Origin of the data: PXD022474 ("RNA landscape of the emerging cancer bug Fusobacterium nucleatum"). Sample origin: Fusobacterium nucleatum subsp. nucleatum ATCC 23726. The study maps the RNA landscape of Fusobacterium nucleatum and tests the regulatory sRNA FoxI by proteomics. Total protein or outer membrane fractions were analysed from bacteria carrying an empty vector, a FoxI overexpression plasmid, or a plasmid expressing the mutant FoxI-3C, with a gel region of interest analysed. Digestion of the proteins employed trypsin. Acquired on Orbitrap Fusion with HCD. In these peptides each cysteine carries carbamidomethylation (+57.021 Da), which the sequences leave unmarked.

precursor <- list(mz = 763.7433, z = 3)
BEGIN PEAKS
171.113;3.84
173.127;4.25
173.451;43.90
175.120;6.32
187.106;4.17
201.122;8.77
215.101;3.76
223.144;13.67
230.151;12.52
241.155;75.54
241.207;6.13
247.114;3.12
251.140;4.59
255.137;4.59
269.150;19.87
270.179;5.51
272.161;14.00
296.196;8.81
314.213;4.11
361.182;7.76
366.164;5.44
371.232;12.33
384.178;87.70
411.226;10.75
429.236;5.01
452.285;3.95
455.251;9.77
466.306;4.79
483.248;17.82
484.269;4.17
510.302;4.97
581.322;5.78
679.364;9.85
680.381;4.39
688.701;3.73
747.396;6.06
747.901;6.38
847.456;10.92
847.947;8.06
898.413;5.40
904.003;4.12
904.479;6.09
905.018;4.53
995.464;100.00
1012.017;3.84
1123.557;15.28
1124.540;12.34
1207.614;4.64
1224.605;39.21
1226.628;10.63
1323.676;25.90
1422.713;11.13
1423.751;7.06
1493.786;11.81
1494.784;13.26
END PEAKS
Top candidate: [Delta:H(2)C(2)]-ELDVLTVAVVTKPFNFEGER
Certainty: high
Also possible: n/a
Theoretical neutral mass: 2288.2052 Da
Explained intensity: 72%
Taxon: Fusobacterium nucleatum
Order not fixed by the main ion series: E1-L2, T6-V7, A8-V9, F14-E17, G18-E19
Peaks accounted for: [(171.11, "int VA"), (175.12, "y1"), (201.12, "int TV"), (230.15, "int TK"), (241.16, "a2"), (251.14, "b2-H2O"), (269.15, "b2"), (272.16, "int TVA"), (361.18, "y3"), (366.16, "b3-H2O"), (371.23, "int TVAV"), (384.18, "b3"), (429.24, "int DVLT"), (455.25, "a4"), (483.25, "b4"), (679.36, "b6-H2O"), (747.40, "y13++"), (747.90, "y13++ isotope"), (847.46, "y15++"), (898.41, "y7"), (904.00, "y16++"), (995.46, "y8"), (1123.56, "y9"), (1224.61, "y10"), (1323.68, "y11"), (1493.79, "y13"), (1494.78, "y13 isotope")]